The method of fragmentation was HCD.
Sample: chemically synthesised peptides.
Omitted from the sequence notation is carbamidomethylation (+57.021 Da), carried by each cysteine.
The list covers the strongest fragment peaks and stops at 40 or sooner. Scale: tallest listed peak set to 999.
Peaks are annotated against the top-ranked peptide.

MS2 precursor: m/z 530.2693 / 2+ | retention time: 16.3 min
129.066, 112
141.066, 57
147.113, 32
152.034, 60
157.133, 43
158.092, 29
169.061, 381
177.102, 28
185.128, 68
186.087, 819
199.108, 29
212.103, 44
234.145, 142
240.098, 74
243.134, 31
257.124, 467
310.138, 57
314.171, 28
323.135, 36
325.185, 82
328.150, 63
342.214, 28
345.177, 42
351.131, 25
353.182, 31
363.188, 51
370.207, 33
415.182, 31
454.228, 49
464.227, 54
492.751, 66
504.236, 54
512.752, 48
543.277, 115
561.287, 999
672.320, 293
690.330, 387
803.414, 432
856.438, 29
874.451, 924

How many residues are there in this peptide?
10 residues long.

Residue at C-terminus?
Residue: lysine (K).

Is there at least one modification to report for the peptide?
Nope.

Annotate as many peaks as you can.
147.113 (y1 +K) | 234.145 (y2 +S) | 363.188 (y3 +E) | 561.287 (y5 +PT) | 690.330 (y6 +E) | 803.414 (y7 +L) | 874.451 (y8 +A) | 186.087 (b2 +GQ) | 257.124 (b3 +A) | 370.207 (b4 +L) | 345.177 (y3-H2O) | 543.277 (y5-H2O) | 672.320 (y6-H2O) | 856.438 (y8-H2O) | 492.751 (y9-H2O++) | 169.061 (b2-NH3) | 240.098 (b3-NH3) | 353.182 (b4-NH3) | 158.092 (a2) | 342.214 (a4) | 157.133 (internal AL-CO) | 185.128 (internal AL) | 199.108 (internal PT) | 243.134 (internal LE) | 310.138 (internal EPT-H2O) | 314.171 (internal ALE) | 328.150 (internal EPT) | 415.182 (internal PTES)

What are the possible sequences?
GQALEPTESK
Match confidence: firm, 99%
Next best: none found

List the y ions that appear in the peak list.
y1, y2, y3, y5, y6, y7 and y8.

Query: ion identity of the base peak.
The ion observed at m/z 561.287 is y5. It represents the last 5 residues (PTESK), charge 1+.